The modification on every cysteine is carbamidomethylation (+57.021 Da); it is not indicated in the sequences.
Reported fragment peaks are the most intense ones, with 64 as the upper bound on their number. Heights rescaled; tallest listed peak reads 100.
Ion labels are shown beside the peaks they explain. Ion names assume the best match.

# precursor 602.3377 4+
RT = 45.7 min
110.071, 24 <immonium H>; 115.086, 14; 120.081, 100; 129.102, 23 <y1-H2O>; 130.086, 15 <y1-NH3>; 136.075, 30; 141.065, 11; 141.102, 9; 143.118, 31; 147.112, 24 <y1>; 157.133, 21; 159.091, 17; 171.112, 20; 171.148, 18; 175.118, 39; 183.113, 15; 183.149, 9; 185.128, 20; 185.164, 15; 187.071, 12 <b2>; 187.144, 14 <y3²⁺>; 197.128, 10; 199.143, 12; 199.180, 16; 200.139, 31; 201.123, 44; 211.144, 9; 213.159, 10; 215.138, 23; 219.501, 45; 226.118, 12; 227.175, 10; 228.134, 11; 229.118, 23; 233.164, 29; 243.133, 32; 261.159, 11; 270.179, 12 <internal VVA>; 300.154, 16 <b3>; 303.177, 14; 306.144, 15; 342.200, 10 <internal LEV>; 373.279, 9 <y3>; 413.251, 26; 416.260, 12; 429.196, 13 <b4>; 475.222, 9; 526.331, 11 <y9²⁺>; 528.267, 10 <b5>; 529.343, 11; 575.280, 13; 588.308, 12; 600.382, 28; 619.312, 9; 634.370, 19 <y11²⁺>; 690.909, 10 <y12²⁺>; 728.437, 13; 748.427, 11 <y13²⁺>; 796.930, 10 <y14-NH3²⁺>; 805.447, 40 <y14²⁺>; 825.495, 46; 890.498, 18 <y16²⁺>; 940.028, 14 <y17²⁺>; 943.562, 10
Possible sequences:
  ADLEVVAVNDLTDNK[+14.0157]TLAHLLK [about even, 40%]
  ADIEVVAVNDLTDNK[+14.0157]TLAHLLK [about even, 40%]
The sequence fits with Ile and with Leu.
Observed mass: 2405.322 Da

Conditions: The sample: organism: Homo sapiens; material: ancient dental calculus; protein fraction: insoluble (GuHCl). The digestion used trypsin.